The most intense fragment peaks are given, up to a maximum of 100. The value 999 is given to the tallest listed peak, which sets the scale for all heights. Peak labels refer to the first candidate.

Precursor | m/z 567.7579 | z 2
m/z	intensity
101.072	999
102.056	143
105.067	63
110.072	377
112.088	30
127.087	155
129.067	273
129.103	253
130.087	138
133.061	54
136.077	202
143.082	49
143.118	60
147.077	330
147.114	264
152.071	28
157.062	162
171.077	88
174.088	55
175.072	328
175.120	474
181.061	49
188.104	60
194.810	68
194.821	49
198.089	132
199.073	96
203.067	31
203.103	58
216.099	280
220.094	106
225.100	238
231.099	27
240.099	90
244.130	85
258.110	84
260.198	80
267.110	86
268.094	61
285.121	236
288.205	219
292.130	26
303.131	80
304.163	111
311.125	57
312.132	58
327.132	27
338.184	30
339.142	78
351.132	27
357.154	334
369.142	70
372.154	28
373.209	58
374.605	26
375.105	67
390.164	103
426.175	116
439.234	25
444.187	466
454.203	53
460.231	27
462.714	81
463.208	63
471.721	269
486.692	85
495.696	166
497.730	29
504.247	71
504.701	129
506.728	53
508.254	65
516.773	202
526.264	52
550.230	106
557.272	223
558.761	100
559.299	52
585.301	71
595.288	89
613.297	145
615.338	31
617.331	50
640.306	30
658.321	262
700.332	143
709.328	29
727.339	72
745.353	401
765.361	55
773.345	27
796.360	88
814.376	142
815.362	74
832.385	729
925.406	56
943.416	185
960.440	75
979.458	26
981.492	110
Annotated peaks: 101.072: immonium Q, 832.385: y8, 444.187: y4, 745.353: y7, 110.072: immonium H, 357.154: y3, 147.077: a2, 175.072: b2, 216.099: internal-SQ, 471.721: y9-H2O^2, 658.321: y6, 225.100: internal-SH, 285.121: b3-H2O, 557.272: y5, 943.416: y9-NH3, 157.062: b2-H2O, 814.376: y8-H2O, 198.089: internal-SQ-H2O, 426.175: y4-H2O, 220.094: y2, 390.164: b4, 303.131: b3, 339.142: y3-H2O, 960.440: y9, 815.362: y8-NH3, 727.339: y7-H2O, 188.104: internal-SQ-CO, 312.132: internal-SHS, 133.061: y1, 203.067: y2-NH3, 338.184: internal-LSH, 640.306: y6-H2O, 372.154: b4-H2O, 439.234: internal-TLSH
Assignment: SSQSSTLSHSN
Certainty: 99%
Mods: none
Molecular formula: C43H71N15O21
Monoisotopic mass: 1133.4949 Da
Error: +5.6 ppm
Explained intensity: 54%
Species: Homo sapiens
Neutral mass: 1133.501 Da

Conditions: This sample is of Homo sapiens origin. Recorded for this sample: material: saliva; clinical group: healthy; fraction: 4. Dissociation method: HCD.